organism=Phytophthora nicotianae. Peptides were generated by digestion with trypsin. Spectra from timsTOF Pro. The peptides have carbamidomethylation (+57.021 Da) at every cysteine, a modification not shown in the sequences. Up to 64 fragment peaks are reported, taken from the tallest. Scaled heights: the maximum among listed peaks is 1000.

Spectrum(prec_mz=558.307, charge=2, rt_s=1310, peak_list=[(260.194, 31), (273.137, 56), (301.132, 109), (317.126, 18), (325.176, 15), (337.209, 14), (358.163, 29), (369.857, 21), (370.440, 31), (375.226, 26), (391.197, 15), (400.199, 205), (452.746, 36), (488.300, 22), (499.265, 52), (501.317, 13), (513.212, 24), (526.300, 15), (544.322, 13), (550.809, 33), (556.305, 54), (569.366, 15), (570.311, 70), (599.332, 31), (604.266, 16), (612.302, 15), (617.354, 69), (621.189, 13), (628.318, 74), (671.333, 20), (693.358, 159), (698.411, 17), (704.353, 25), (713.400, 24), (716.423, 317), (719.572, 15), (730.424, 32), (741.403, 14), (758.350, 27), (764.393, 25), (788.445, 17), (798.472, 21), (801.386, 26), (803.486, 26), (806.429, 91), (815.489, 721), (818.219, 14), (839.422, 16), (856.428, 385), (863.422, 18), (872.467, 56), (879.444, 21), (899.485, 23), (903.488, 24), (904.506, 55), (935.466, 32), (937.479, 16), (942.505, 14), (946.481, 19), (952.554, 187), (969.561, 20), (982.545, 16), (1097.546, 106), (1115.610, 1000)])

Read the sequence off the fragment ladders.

A neutral mass of 1114.599 Da follows from the precursor at m/z 558.307 with charge 2+.

y series read C-terminus first; origin at water plus a proton (19.018):
y2 260.194: +241.176 = a gap consistent with K + L/I
y3 375.226: +115.032 = D
y4 488.300: +113.074 = L/I
y5 617.354: +129.054 = E
y6 716.423: +99.069 = V
y7 815.489: +99.066 = V
y8 952.554: +137.065 = H
Remaining mass between the last y ion and MH+: 163.05 = Y

Take a proton (1.007) as the start and read the b series from the N-terminus:
b2 301.132: +300.125 = a gap consistent with H + Y, or N + W
b3 400.199: +99.067 = V
b4 499.265: +99.066 = V
b5 628.318: +129.053 = E
b6 741.403: +113.085 = L/I
b7 856.428: +115.025 = D
Spacing between the final b ion and MH+ minus water: 241.17 = a gap consistent with K + L/I

Result: YHVVELD[241.176 Da], incomplete where a mass is shown. Read L as L or I.

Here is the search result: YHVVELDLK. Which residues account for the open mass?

241.176 Da is LK, whose residues add up to 241.179.
The peptide's calculated mass is 1114.602 Da.

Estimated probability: 99%
Fragment assignments: y_2 = 260.194, a_2 = 273.137, b_2 = 301.132, internal-ELD = 358.163, y_3 = 375.226, b_3 = 400.199, y_4 = 488.300, b_4 = 499.265, y_5-H2O = 599.332, y_5 = 617.354, b_5 = 628.318, y_6-H2O = 698.411, a_6 = 713.400, y_6 = 716.423, b_6 = 741.403, y_7-NH3 = 798.472, y_7 = 815.489, b_7 = 856.428, y_8 = 952.554, p = 1115.610